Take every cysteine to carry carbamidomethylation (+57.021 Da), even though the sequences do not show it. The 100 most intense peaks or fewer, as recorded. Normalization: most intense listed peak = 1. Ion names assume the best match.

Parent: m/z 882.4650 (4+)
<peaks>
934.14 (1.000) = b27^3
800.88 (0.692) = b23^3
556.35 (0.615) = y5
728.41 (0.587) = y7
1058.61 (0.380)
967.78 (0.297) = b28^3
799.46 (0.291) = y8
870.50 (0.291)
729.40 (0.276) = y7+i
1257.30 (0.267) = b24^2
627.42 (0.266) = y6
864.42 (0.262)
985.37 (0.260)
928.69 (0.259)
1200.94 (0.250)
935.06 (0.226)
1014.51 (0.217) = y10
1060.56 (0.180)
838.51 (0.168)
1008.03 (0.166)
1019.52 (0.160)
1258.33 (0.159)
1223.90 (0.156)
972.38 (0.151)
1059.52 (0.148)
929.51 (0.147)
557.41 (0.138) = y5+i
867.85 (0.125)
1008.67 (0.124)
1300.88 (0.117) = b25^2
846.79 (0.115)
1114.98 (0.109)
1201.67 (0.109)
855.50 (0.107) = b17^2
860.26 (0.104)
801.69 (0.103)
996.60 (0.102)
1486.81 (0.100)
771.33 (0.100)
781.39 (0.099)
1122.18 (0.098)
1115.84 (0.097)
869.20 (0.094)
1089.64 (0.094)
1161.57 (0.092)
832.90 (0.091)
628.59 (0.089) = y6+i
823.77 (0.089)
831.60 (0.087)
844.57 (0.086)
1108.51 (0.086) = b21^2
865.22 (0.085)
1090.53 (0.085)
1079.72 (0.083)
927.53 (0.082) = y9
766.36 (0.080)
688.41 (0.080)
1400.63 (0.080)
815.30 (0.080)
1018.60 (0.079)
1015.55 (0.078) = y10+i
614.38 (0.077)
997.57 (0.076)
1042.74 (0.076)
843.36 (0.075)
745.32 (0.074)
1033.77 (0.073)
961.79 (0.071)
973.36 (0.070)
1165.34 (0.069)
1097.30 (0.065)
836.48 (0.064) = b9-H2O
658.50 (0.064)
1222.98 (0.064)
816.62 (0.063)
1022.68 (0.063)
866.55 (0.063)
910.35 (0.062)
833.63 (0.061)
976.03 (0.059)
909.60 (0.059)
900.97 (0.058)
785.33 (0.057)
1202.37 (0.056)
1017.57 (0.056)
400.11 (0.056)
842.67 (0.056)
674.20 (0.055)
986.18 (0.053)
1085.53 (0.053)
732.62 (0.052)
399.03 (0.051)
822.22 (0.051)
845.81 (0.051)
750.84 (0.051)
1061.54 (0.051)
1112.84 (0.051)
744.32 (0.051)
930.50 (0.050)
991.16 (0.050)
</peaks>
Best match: AVADLEAALKGDDKAQIE(me)SQM(ox)NALSQATAPLAQK - outside chance; AVADLEAALKGD(me)DKAQIESQM(ox)NALSQATAPLAQK - outside chance; AVADLEAALKGDD(me)KAQIESQM(ox)NALSQATAPLAQK - outside chance; AVADLE(me)AALKGDDKAQIESQM(ox)NALSQATAPLAQK - outside chance
Same sequence; the site is what is uncertain.

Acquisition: The sample: organism: Azotobacter chroococcum; strain: NCIMB 8003; material: cells. Protein digestion was performed with trypsin. Instrument: Orbitrap Fusion; fragmentation: CID. Fragment masses are of low resolution, good to about 0.5 m/z.